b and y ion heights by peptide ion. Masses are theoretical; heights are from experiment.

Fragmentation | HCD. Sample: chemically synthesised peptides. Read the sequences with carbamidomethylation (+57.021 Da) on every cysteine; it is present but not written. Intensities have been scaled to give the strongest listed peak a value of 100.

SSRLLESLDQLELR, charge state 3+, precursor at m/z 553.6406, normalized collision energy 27
<peaks>
mz=175.07; relInt=1; ion=b2+
mz=175.12; relInt=6; ion=y1+
mz=222.63; relInt=1; ion=b4++
mz=265.67; relInt=2; ion=y4++
mz=279.17; relInt=1; ion=b5++
mz=288.20; relInt=14; ion=y2+
mz=329.70; relInt=5; ion=y5++
mz=331.17; relInt=2; ion=b3+
mz=343.70; relInt=3; ion=b6++
mz=387.21; relInt=13; ion=y6++
mz=417.25; relInt=36; ion=y3+
mz=443.75; relInt=7; ion=y7++
mz=444.26; relInt=6; ion=b4+
mz=487.27; relInt=2; ion=y8++
mz=501.27; relInt=11; ion=b9++
mz=530.33; relInt=42; ion=y4+
mz=551.79; relInt=1; ion=y9++
mz=557.34; relInt=14; ion=b5+
mz=565.30; relInt=5; ion=b10++
mz=621.84; relInt=2; ion=b11++
mz=658.39; relInt=31; ion=y5+
mz=686.38; relInt=26; ion=b6+
mz=742.93; relInt=1; ion=y12++
mz=773.42; relInt=100; ion=y6+
mz=886.50; relInt=23; ion=y7+
mz=973.53; relInt=5; ion=y8+
mz=1001.53; relInt=12; ion=b9+
mz=1102.57; relInt=1; ion=y9+
mz=1129.58; relInt=7; ion=b10+
</peaks>

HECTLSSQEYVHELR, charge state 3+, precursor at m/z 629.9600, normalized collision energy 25
<peaks>
mz=175.12; relInt=15; ion=y1+
mz=267.11; relInt=57; ion=b2+
mz=277.66; relInt=40; ion=y4++
mz=288.20; relInt=35; ion=y2+
mz=321.14; relInt=9; ion=b5++
mz=327.19; relInt=12; ion=y5++
mz=364.66; relInt=16; ion=b6++
mz=408.72; relInt=34; ion=y6++
mz=417.25; relInt=27; ion=y3+
mz=427.14; relInt=4; ion=b3+
mz=473.24; relInt=17; ion=y7++
mz=528.19; relInt=12; ion=b4+
mz=536.72; relInt=49; ion=b9++
mz=537.27; relInt=9; ion=y8++
mz=554.30; relInt=100; ion=y4+
mz=580.79; relInt=14; ion=y9++
mz=641.27; relInt=40; ion=b5+
mz=653.37; relInt=73; ion=y5+
mz=667.79; relInt=4; ion=b11++
mz=680.85; relInt=8; ion=y11++
mz=728.30; relInt=33; ion=b6+
mz=731.37; relInt=12; ion=y12++
mz=736.32; relInt=16; ion=b12++
mz=800.84; relInt=42; ion=b13++
mz=811.39; relInt=76; ion=y13++
mz=815.34; relInt=16; ion=b7+
mz=816.44; relInt=65; ion=y6+
mz=857.38; relInt=13; ion=b14++
mz=875.91; relInt=51; ion=y14++
mz=943.39; relInt=14; ion=b8+
mz=945.48; relInt=44; ion=y7+
mz=1072.44; relInt=50; ion=b9+
mz=1160.57; relInt=11; ion=y9+
mz=1235.50; relInt=12; ion=b10+
mz=1247.60; relInt=10; ion=y10+
mz=1334.57; relInt=16; ion=b11+
</peaks>

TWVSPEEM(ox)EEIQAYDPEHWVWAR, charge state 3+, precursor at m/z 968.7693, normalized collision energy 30
<peaks>
mz=175.12; relInt=9; ion=y1+
mz=246.16; relInt=3; ion=y2+
mz=288.13; relInt=100; ion=b2+
mz=387.20; relInt=17; ion=b3+
mz=427.72; relInt=7; ion=y6++
mz=432.24; relInt=14; ion=y3+
mz=474.23; relInt=3; ion=b4+
mz=531.30; relInt=12; ion=y4+
mz=540.77; relInt=9; ion=y8++
mz=598.29; relInt=3; ion=y9++
mz=715.34; relInt=3; ion=y11++
mz=717.38; relInt=13; ion=y5+
mz=779.37; relInt=2; ion=y12++
mz=835.91; relInt=3; ion=y13++
mz=854.44; relInt=12; ion=y6+
mz=983.48; relInt=2; ion=y7+
mz=1038.47; relInt=6; ion=y16++
mz=1080.54; relInt=64; ion=y8+
mz=1167.51; relInt=3; ion=y18++
mz=1195.56; relInt=16; ion=y9+
mz=1216.04; relInt=21; ion=y19++
mz=1259.55; relInt=18; ion=y20++
mz=1309.09; relInt=7; ion=y21++
mz=1358.63; relInt=11; ion=y10+
mz=1429.66; relInt=10; ion=y11+
mz=1557.72; relInt=7; ion=y12+
mz=1670.81; relInt=3; ion=y13+
</peaks>

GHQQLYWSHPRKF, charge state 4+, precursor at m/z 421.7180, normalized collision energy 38
<peaks>
mz=166.09; relInt=100; ion=y1+
mz=195.09; relInt=55; ion=b2+
mz=294.18; relInt=17; ion=y2+
mz=323.15; relInt=30; ion=b3+
mz=342.70; relInt=12; ion=y5++
mz=386.22; relInt=21; ion=y6++
mz=450.28; relInt=9; ion=y3+
mz=451.20; relInt=36; ion=b4+
mz=479.26; relInt=15; ion=y7++
mz=547.34; relInt=96; ion=y4+
mz=564.29; relInt=11; ion=b5+
mz=684.39; relInt=20; ion=y5+
mz=771.43; relInt=45; ion=y6+
mz=957.51; relInt=7; ion=y7+
</peaks>

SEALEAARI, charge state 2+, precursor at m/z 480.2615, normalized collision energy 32
<peaks>
mz=132.10; relInt=1; ion=y1+
mz=217.08; relInt=100; ion=b2+
mz=280.16; relInt=1; ion=y5++
mz=288.12; relInt=55; ion=b3+
mz=336.71; relInt=2; ion=y6++
mz=359.24; relInt=10; ion=y3+
mz=372.22; relInt=1; ion=y7++
mz=401.20; relInt=2; ion=b4+
mz=414.71; relInt=1; ion=b8++
mz=430.28; relInt=46; ion=y4+
mz=530.25; relInt=1; ion=b5+
mz=559.32; relInt=92; ion=y5+
mz=672.40; relInt=47; ion=y6+
mz=743.44; relInt=81; ion=y7+
mz=828.42; relInt=1; ion=b8+
mz=872.48; relInt=1; ion=y8+
</peaks>

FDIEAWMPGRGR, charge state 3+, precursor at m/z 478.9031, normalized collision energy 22
<peaks>
mz=263.10; relInt=26; ion=b2+
mz=271.66; relInt=3; ion=y5++
mz=337.18; relInt=3; ion=y6++
mz=376.19; relInt=5; ion=b3+
mz=430.22; relInt=16; ion=y7++
mz=465.74; relInt=39; ion=y8++
mz=505.23; relInt=3; ion=b4+
mz=530.26; relInt=69; ion=y9++
mz=542.32; relInt=1; ion=y5+
mz=586.80; relInt=100; ion=y10++
mz=644.32; relInt=49; ion=y11++
</peaks>

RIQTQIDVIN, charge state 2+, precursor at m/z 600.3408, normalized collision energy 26
<peaks>
mz=133.06; relInt=28; ion=y1+
mz=246.14; relInt=24; ion=y2+
mz=270.19; relInt=1; ion=b2+
mz=314.18; relInt=2; ion=b5++
mz=345.21; relInt=1; ion=y3+
mz=370.72; relInt=4; ion=b6++
mz=398.25; relInt=5; ion=b3+
mz=428.24; relInt=22; ion=b7++
mz=460.24; relInt=1; ion=y4+
mz=477.77; relInt=10; ion=b8++
mz=499.30; relInt=2; ion=b4+
mz=534.31; relInt=1; ion=b9++
mz=573.32; relInt=1; ion=y5+
mz=627.36; relInt=13; ion=b5+
mz=740.44; relInt=10; ion=b6+
mz=855.47; relInt=59; ion=b7+
mz=954.54; relInt=100; ion=b8+
mz=1067.62; relInt=37; ion=b9+
</peaks>

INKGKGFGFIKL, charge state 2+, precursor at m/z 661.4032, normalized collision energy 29
<peaks>
mz=132.10; relInt=4; ion=y1+
mz=228.13; relInt=21; ion=b2+
mz=260.20; relInt=100; ion=y2+
mz=356.23; relInt=7; ion=b3+
mz=373.28; relInt=11; ion=y3+
mz=413.25; relInt=9; ion=b4+
mz=475.27; relInt=11; ion=b9++
mz=520.35; relInt=1; ion=y4+
mz=531.81; relInt=13; ion=b10++
mz=541.35; relInt=13; ion=b5+
mz=547.84; relInt=43; ion=y10++
mz=577.37; relInt=8; ion=y5+
mz=595.86; relInt=49; ion=b11++
mz=598.37; relInt=3; ion=b6+
mz=604.86; relInt=88; ion=y11++
mz=724.44; relInt=3; ion=y6+
mz=745.44; relInt=9; ion=b7+
mz=781.46; relInt=22; ion=y7+
mz=802.46; relInt=4; ion=b8+
mz=909.56; relInt=9; ion=y8+
mz=949.53; relInt=44; ion=b9+
mz=966.58; relInt=54; ion=y9+
mz=1062.61; relInt=74; ion=b10+
mz=1094.67; relInt=24; ion=y10+
mz=1208.71; relInt=4; ion=y11+
</peaks>

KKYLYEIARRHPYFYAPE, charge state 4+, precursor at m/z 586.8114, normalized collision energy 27
<peaks>
mz=129.10; relInt=6; ion=b2++
mz=148.06; relInt=3; ion=y1+
mz=245.11; relInt=45; ion=y2+
mz=257.20; relInt=2; ion=b2+
mz=316.15; relInt=1; ion=y3+
mz=420.26; relInt=1; ion=b3+
mz=622.68; relInt=3; ion=b14+++
mz=677.03; relInt=17; ion=b15+++
mz=700.71; relInt=100; ion=b16+++
mz=733.06; relInt=1; ion=b17+++
mz=739.38; relInt=1; ion=y17+++
mz=825.45; relInt=1; ion=b6+
mz=933.51; relInt=1; ion=b14++
mz=1015.04; relInt=2; ion=b15++
</peaks>